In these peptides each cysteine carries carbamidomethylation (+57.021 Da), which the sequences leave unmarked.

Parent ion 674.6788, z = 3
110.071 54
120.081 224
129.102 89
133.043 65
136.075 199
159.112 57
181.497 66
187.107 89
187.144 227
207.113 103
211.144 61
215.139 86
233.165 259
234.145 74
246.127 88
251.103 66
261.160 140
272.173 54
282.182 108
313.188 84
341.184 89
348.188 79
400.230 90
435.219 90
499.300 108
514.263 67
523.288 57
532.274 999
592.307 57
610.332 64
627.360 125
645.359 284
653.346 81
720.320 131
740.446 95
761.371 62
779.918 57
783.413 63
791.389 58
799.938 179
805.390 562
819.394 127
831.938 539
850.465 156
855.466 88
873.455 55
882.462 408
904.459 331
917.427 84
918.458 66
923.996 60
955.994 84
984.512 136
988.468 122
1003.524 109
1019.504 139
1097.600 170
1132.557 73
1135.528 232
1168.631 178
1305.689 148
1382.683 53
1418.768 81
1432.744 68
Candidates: {"VSLPSGVSYEVVCLPSGGSK": "secure"}
Mods: only the fixed ones
Molecular formula: C88H144N22O30S
Precursor mass error: +0.3 ppm
Share of listed intensity explained: 41%
From protein: peptidylprolyl isomerase (TGME49_285850, S8F5H8)
Location: 316-335
Observed mass: 2021.015 Da
Order taken from the database: V1-S2, L3-V7, S8-Y9, S19-K20
What each peak is: y1-H2O 129.102; immonium C(cam) 133.043; immonium Y 136.075; a2 159.112; b2 187.107; y2 234.145; b3-H2O 282.182; PSGV internal 341.184; y4 348.188; y5 435.219; y6-H2O 514.263; b6-H2O 523.288; y6 532.274; y7 645.359; y15-NH3^2 761.371; y8 805.390; y9 904.459; y18^2 918.458; y10 1003.524; b10 1019.504; y11 1132.557; y13 1382.683
Looks chimeric with: IFTPM[+15.9949]LHALEDLQVQPR, 3+, precursor 675.36. Ions: b2 261.160; y2 272.173; y3 400.230; y4 499.300; y5 627.360; y6 740.446; y7 855.466; y8 984.512; y9 1097.600; y10 1168.631; y11 1305.689; y12 1418.768

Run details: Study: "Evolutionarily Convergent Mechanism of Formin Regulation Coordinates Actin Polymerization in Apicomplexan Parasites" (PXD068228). Biological source: Toxoplasma gondii ME49. Bead-bound proteins boiled in reducing buffer, partly separated on 12% Bis-Tris gel, Coomassie-stained, excised, reduced, alkylated, trypsin-digested in gel; 2 h C18 nanoLC on Orbitrap Eclipse, data-dependent HCD MS2. Recorded for this sample: strain: ME49; extract: in-gel tryptic digest. The protein sample was treated with trypsin for digestion. Data were collected on Orbitrap Eclipse.